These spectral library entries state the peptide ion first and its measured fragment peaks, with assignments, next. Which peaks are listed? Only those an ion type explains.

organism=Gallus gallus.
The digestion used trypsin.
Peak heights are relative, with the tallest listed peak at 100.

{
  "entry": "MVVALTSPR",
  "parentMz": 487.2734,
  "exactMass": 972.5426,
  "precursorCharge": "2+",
  "MZ": [171.109, 171.146, 175.114, 187.141, 199.139, 203.116, 215.134, 231.112, 254.155, 255.140, 270.174, 272.167, 284.189, 330.182, 342.169, 460.243, 555.309, 573.328, 626.343, 644.362, 743.437, 842.500],
  "intensity": [3, 4, 8, 11, 3, 100, 4, 17, 2, 22, 4, 5, 3, 4, 4, 20, 4, 22, 3, 48, 46, 9],
  "label": ["internal VA", "internal VV-CO", "y1", "internal LT-CO", "internal VV", "a2", "internal LT", "b2", "y2-H2O", "y2-NH3", "internal VVA", "y2", "internal VAL", "b3", "y3-NH3", "y4", "y5-H2O", "y5", "y6-H2O", "y6", "y7", "y8"]
}
ID confidence: 99%